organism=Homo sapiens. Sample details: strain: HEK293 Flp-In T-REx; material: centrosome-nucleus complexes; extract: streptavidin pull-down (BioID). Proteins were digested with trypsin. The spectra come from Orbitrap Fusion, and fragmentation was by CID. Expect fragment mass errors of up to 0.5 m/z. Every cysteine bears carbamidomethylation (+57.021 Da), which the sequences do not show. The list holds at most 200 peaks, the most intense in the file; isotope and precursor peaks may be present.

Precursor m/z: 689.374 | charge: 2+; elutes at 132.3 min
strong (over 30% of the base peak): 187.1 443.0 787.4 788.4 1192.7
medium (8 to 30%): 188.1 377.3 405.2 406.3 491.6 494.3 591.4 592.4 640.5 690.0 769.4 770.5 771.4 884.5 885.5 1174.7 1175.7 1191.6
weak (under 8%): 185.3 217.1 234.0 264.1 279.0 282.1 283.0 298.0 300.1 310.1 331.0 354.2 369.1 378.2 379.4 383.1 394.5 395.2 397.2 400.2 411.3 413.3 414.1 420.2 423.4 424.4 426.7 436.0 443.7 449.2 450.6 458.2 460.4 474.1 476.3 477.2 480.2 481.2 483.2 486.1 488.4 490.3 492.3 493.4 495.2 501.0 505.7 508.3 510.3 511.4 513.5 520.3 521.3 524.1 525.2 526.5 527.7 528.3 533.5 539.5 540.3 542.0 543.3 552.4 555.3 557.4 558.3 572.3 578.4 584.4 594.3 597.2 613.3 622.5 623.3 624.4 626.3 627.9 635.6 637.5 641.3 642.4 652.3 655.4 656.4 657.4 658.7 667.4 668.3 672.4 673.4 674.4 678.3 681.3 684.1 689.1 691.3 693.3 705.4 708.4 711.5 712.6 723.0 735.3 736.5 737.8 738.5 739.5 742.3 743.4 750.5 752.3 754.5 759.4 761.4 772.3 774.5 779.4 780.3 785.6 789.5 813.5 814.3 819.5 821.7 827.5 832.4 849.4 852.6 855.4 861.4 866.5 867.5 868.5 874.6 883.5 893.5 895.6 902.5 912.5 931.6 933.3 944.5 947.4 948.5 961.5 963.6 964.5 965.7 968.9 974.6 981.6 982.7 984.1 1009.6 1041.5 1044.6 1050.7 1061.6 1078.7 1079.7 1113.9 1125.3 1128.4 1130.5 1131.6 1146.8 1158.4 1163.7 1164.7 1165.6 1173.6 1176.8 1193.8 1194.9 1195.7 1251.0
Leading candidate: DPSLLNFPPPLPA
Match probability: 99%
Mods: none
Chemical formula: C66H100N14O18
Calculated monoisotopic mass: 1376.7340 Da
Cleavages seen: 5 of 12
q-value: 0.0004
Source protein: Delta(14)-sterol reductase LBR (LBR, Q14739)
Protein positions: 237-249
Species: Homo sapiens
Measured neutral mass: 1376.733 Da
Identified fragments: y2 (187.1), b4-H2O (395.2), y4 (397.2), y5 (494.3), y5 isotope (495.2), y6 (591.4), b6-NH3 (623.3), b6-NH3 isotope (624.4), b6 (640.5), b7-H2O (769.4), b7-NH3 (770.5), b7 (787.4), b8-H2O (866.5), b8-NH3 (867.5), b8 (884.5), b8 isotope (885.5), b9-H2O (963.6), b9 (981.6), b11-NH3 (1174.7), b11 (1191.6)